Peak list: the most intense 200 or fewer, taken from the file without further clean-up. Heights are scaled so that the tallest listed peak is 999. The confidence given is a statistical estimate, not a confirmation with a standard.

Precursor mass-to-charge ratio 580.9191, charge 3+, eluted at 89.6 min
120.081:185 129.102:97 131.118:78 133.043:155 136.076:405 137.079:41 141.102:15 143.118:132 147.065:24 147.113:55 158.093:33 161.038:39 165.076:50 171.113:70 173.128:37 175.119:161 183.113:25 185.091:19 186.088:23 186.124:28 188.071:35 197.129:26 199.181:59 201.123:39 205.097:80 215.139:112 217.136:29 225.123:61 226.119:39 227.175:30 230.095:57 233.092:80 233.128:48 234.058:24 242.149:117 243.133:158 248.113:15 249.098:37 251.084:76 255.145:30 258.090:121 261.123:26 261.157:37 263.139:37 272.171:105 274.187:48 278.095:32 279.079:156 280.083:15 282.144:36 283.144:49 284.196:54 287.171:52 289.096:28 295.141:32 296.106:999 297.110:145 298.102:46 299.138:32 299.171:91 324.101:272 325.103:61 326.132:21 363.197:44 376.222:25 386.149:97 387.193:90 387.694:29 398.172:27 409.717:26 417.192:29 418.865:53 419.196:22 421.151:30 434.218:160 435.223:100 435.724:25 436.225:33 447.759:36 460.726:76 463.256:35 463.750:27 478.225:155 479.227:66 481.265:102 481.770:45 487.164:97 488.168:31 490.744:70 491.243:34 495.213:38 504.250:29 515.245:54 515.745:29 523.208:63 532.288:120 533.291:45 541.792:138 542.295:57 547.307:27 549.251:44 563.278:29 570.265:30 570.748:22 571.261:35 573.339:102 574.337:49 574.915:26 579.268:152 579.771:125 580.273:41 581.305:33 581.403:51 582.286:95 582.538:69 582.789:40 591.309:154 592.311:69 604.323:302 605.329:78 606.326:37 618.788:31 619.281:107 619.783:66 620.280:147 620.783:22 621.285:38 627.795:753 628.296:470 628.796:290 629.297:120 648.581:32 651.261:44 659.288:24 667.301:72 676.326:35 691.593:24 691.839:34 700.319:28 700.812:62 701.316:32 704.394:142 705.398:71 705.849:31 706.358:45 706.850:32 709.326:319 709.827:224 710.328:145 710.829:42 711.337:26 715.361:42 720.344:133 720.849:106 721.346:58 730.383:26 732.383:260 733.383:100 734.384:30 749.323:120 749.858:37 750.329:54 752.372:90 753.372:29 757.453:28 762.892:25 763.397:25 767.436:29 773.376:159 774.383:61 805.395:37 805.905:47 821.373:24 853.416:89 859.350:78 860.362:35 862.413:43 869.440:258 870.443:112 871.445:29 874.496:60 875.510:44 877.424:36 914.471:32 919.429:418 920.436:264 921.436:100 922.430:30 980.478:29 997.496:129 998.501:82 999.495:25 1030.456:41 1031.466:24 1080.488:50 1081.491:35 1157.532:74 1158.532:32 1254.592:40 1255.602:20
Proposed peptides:
  C(+57.02)YYPC(+57.02)QHQGIC(+57.02)VR: 99%
Matched intensity: 51%
Neutral mass: 1739.735 Da
Order not shown by the fragments: C1-Y2
Peak identities: a1 (133.04); immonium Y (136.08); immonium Y isotope (137.08); int. GI-CO (143.12); y1-NH3 (158.09); int. GI (171.11); y1 (175.12); int. QG (186.09); int. PC(+57.02)-CO (230.10); int. YP-CO (233.13); int. PC(+57.02) (258.09); int. YP (261.12); y2 (274.19); int. C(+57.02)Q (289.10); a2 (296.11); a2 isotope (297.11); int. QGI (299.17); b2 (324.10); b2 isotope (325.10); int. PC(+57.02)Q (386.15); y3-NH3 (417.19); y10+++ (418.87); y10+++ isotope (419.20); int. YPC(+57.02) (421.15); y3 (434.22); y3 isotope (435.22); y3 2nd isotope (436.23); b3 (487.16); b3 isotope (488.17); y8-NH3++ (490.74); y8-NH3++ isotope (491.24); int. PC(+57.02)QH (523.21); y4 (547.31); precursor-H2O+++ (574.92); y9++ (579.27); y9++ isotope (579.77); y9++ 2nd isotope (580.27); y5 (604.32); y5 isotope (605.33); y5 2nd isotope (606.33); y10-NH3++ (619.28); y10-NH3++ isotope (619.78); y10++ (627.80); y10++ isotope (628.30); y10++ 2nd isotope (628.80); y10++ 3rd isotope (629.30); y11-NH3++ (700.81); y11-NH3++ isotope (701.32); y11++ (709.33); y11++ isotope (709.83); y11++ 2nd isotope (710.33); y11++ 3rd isotope (710.83); y6-NH3 (715.36); y6 (732.38); y6 isotope (733.38); y6 2nd isotope (734.38); y7 (869.44); y7 isotope (870.44); y7 2nd isotope (871.45); y8-NH3 (980.48); y8 (997.50); y8 isotope (998.50); y9 (1157.53); y9 isotope (1158.53); y10 (1254.59); y10 isotope (1255.60)

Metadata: Sample from Homo sapiens. Fragmentation mode: HCD.